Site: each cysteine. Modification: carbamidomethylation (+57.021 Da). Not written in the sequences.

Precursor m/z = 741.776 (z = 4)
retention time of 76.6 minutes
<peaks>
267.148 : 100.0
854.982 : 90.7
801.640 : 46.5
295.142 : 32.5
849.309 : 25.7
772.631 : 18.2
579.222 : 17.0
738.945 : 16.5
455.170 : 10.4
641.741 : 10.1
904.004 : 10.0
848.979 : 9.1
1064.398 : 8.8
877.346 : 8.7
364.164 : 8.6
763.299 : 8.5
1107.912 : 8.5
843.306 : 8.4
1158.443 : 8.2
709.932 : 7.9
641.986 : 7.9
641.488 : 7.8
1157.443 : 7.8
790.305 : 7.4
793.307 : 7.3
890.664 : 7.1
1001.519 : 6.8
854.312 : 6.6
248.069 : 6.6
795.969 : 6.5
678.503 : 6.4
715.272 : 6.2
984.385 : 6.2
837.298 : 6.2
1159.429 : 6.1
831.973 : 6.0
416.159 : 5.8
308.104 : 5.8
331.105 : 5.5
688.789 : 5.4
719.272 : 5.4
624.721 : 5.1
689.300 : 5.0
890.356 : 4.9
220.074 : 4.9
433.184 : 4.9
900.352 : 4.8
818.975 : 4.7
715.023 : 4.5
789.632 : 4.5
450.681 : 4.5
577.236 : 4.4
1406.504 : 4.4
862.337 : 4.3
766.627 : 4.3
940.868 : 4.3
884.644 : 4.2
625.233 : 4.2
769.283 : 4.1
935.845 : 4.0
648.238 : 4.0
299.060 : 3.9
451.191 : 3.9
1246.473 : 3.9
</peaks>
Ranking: unknown

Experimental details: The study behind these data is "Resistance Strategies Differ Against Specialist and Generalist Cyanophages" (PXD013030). The proteins underwent trypsin digestion. The spectra come from Q Exactive, and fragmentation was by HCD.